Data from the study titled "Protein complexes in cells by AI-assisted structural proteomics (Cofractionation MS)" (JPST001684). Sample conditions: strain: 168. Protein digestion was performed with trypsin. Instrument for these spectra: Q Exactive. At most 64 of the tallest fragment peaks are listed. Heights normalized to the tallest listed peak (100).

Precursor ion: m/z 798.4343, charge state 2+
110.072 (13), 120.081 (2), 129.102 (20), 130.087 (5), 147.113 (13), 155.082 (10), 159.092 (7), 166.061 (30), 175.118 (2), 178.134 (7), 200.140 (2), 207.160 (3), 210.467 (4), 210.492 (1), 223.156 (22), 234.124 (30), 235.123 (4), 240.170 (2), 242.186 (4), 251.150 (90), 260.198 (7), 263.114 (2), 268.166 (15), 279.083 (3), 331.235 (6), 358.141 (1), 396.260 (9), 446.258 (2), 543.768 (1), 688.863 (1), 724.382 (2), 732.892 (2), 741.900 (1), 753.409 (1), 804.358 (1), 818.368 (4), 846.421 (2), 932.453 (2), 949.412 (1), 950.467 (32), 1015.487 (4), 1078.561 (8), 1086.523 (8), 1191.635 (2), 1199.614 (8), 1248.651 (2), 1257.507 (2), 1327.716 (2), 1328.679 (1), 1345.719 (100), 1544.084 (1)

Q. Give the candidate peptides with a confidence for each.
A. LHPGLKPEMFDALK
Confidence: 0.99

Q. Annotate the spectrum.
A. {"imm H": 110.072, "imm F": 120.081, "y1-H2O": 129.102, "y1-NH3": 130.087, "y1": 147.113, "PG internal": 155.082, "a2": 223.156, "y2-H2O": 242.186, "b2": 251.150, "y2": 260.198, "PGL internal": 268.166, "y3": 331.235, "PEM internal": 358.141, "PGLK internal": 396.260, "y4": 446.258, "y13-H2O++": 732.892, "y13++": 741.900, "y8-H2O": 932.453, "y8": 950.467, "y9": 1078.561, "y10": 1191.635, "y12-H2O": 1327.716, "y12-NH3": 1328.679, "y12": 1345.719}